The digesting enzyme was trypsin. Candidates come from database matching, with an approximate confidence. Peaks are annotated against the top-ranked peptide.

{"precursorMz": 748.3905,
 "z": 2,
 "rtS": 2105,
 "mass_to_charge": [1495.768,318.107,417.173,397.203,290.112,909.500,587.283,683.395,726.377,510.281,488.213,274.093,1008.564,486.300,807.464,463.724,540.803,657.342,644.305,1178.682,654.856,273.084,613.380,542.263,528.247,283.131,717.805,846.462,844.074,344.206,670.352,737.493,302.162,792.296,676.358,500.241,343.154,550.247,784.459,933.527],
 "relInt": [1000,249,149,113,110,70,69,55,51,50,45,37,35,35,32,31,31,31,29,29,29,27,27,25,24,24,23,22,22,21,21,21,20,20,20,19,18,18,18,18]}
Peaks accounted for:
397.203,y3 +YSK
510.281,y4 +I
909.500,y8
1008.564,y9 +V
1178.682,y11 +VA
318.107,b2 +(cam)-ME
417.173,b3 +V
488.213,b4 +A
587.283,b5 +V
644.305,b6 +G
290.112,a2
1495.768,parent
Plausible peptides:
1) (cam)-MEVAVGDKVIYSK: 65%
2) M(cam)EVAVGDKVIYSK: 5%
Precursor neutral mass: 1494.766 Da